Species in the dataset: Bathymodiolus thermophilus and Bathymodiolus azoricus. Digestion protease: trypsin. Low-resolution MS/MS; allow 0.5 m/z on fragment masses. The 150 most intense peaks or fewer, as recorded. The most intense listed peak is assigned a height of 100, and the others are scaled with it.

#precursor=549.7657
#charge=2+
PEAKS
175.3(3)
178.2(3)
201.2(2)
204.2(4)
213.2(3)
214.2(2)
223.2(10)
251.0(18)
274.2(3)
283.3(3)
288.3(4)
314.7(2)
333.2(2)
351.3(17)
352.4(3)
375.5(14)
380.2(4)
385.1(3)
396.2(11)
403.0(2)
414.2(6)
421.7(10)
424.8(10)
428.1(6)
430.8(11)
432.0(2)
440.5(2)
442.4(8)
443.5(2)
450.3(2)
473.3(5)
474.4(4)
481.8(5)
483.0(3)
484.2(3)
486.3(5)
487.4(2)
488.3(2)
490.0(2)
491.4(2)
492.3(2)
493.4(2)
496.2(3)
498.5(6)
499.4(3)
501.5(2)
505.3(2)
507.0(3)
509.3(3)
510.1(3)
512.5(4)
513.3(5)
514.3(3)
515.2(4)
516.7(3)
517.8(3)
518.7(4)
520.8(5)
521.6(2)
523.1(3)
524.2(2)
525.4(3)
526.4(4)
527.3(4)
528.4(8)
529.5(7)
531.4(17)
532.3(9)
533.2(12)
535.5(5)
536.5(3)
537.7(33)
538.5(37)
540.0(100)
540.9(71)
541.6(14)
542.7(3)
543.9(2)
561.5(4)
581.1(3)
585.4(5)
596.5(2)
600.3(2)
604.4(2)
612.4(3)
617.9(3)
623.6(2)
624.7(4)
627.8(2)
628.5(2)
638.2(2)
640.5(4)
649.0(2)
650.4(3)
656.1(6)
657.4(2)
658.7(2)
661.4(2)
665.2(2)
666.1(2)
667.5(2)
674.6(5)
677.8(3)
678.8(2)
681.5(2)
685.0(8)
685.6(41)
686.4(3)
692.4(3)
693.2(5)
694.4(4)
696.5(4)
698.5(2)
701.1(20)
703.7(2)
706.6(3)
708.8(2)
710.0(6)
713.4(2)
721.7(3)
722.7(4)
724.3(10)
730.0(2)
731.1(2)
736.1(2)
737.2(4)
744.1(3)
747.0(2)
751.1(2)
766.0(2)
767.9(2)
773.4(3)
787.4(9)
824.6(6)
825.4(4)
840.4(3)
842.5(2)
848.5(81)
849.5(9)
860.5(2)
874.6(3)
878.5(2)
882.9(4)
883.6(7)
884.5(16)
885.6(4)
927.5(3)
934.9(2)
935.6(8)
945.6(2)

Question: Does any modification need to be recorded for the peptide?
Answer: No, nothing to report.

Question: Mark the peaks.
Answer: 175.3 -> y1, 223.2 -> a2, 251.0 -> b2, 274.2 -> y2, 375.5 -> y3, 396.2 -> b3-H2O, 414.2 -> b3, 424.8 -> y6 2+, 538.5 -> y4, 685.6 -> y5, 724.3 -> b5, 848.5 -> y6, 849.5 -> y6 M+1, 935.6 -> y7

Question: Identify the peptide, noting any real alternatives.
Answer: YSYFYTVR (0.99)

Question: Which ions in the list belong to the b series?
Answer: b2, b3 and b5.

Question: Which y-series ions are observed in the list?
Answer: y1, y2, y3, y4, y5, y6 and y7.

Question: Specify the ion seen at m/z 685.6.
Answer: m/z 685.6 represents y5, namely the last 5 residues (FYTVR), charge 1+.